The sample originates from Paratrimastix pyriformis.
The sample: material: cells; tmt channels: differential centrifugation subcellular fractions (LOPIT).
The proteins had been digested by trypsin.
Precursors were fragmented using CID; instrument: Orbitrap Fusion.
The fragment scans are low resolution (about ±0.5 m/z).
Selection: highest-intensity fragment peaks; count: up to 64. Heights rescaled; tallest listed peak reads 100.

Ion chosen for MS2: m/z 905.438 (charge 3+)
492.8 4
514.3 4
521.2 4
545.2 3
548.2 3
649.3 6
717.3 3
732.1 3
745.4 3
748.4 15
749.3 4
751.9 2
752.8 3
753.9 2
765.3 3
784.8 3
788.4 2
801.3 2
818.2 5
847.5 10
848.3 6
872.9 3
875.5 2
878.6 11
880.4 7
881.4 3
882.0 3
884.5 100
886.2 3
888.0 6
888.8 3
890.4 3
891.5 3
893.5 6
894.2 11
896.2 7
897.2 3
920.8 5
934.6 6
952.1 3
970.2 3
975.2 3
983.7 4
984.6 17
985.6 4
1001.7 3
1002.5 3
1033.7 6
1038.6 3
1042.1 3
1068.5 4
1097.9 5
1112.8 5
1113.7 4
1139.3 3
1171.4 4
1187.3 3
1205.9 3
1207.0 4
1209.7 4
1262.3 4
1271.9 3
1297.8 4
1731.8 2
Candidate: (+229.16)-ISMGFDLSEM(+15.99)DMQHVVQFAQR 70%; else (+229.16)-ISMGFDLSEMDM(+15.99)QHVVQFAQR 30%
Marked peaks, assuming the first: 984.6 = y8; 748.4 = y6; 847.5 = y7; 880.4 = b6; 934.6 = b14(2+); 649.3 = y5; 848.3 = y7 M+1; 749.3 = y6 M+1; 985.6 = y8 M+1; 521.2 = y4; 492.8 = y8(2+); 881.4 = b6 M+1